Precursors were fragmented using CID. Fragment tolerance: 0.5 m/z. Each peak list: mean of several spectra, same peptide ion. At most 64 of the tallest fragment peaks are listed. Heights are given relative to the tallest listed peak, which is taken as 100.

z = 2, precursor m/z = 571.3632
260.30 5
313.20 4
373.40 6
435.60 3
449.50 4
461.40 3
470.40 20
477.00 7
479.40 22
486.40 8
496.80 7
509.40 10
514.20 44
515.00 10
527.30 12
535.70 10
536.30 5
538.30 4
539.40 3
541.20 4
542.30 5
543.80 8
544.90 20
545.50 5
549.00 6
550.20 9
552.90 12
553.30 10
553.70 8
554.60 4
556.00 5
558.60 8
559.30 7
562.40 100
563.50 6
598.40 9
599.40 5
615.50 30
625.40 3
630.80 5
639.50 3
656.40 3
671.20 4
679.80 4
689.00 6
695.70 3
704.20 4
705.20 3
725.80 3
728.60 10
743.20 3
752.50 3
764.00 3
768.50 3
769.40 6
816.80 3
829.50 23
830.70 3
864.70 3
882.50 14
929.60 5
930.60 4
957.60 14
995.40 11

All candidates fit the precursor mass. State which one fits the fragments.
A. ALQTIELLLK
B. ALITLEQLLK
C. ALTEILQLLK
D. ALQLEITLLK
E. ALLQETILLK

Answer: A (ALQTIELLLK). Match counts for b and y ions: 15 for A, 10 for B, 8 for C, 10 for D and 10 for E.

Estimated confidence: 99%
Ion assignments: [(260.30, "y2+"), (313.20, "b3+"), (373.40, "y3+"), (470.40, "y8-H2O++"), (479.40, "y8++"), (486.40, "y4+"), (509.40, "b5-H2O+"), (527.30, "b5+"), (535.70, "y9++"), (562.40, "p-H2O++"), (598.40, "y5-NH3+"), (615.50, "y5+"), (656.40, "b6+"), (728.60, "y6+"), (752.50, "b7-NH3+"), (769.40, "b7+"), (829.50, "y7+"), (882.50, "b8+"), (957.60, "y8+")]